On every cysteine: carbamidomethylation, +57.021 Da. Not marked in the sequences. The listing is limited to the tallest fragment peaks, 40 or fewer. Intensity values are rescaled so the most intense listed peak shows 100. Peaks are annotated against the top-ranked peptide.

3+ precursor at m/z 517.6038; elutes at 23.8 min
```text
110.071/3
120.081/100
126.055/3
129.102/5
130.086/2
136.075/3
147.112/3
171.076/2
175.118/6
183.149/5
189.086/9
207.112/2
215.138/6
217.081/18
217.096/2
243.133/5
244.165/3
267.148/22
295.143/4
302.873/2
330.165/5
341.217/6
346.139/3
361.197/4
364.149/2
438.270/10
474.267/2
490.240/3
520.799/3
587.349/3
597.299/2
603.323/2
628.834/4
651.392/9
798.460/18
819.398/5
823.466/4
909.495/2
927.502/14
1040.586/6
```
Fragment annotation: 147.112 y1, 244.165 y2, 341.217 y3, 438.270 y4, 651.392 y6, 798.460 y7, 927.502 y8, 1040.586 y9, 520.799 y9 2+, 628.834 y11 2+, 295.143 b2, 129.102 y1-H2O, 130.086 y1-NH3, 909.495 y8-H2O, 267.148 a2, 189.086 SE-CO internal, 215.138 EL-CO internal, 217.081 SE internal, 243.133 EL internal, 330.165 SEL internal, 346.139 FSE-H2O internal, 361.197 FGR internal, 364.149 FSE internal, 490.240 EFGR internal, 120.081 F immonium
Top hit: FFSELEFGRPPPK [almost certain]
Elemental formula: C75H107N17O19; Cleavages seen: 9 of 12; Observed mass: 1549.790 Da

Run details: The sample derives from Mus musculus. Experimental condition: genotype: wild type; treatment: anti-MCCA antibody pull-down. The proteins were cleaved with trypsin. Mass spectrometer: Q Exactive. Fragmentation method: HCD.